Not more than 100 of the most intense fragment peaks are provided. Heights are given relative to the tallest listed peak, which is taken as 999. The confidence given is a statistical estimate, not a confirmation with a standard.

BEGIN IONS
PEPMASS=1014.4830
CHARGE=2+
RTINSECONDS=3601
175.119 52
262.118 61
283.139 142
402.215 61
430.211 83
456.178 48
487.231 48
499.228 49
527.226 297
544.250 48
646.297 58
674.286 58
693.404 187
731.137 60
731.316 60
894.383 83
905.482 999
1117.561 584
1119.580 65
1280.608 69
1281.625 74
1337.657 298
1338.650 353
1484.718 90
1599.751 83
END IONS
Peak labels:
175.119 y1 +R
693.404 y4 +YLK(gg)
905.482 y6 +PD
1117.561 y8 +PD
1337.657 y10 +GY
1484.718 y11 +F
262.118 b3 +FGG
430.211 b5 +PA
544.250 b6 +N
527.226 b6-NH3
674.286 b7-NH3
731.316 b8-NH3
894.383 b9-NH3
402.215 a5
283.139 internal PAN
487.231 internal PANFG
1338.650 y10 isotope
Shortlist:
#1 FGGPANFGYPDPDYLK(gg)R (confident, 99%)
Modifications: a diglycine remnant of ubiquitin on K16
Elemental formula: C94H130N24O27
Precursor mass error: -1.1 ppm
Explained intensity: 87%
Bond coverage: 8 of 16
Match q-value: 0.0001
Protein's organism: Mus musculus
Precursor neutral mass: 2026.951 Da

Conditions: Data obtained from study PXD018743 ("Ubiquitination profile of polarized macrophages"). The biological source of the sample is Mus musculus. Sample conditions: material: macrophages; treatment: lipopolysaccharide; extract: K-ε-GG ubiquitin remnant peptide enrichment. The enzyme used for digestion was trypsin. Fragmentation was carried out by HCD, with Q Exactive as the instrument.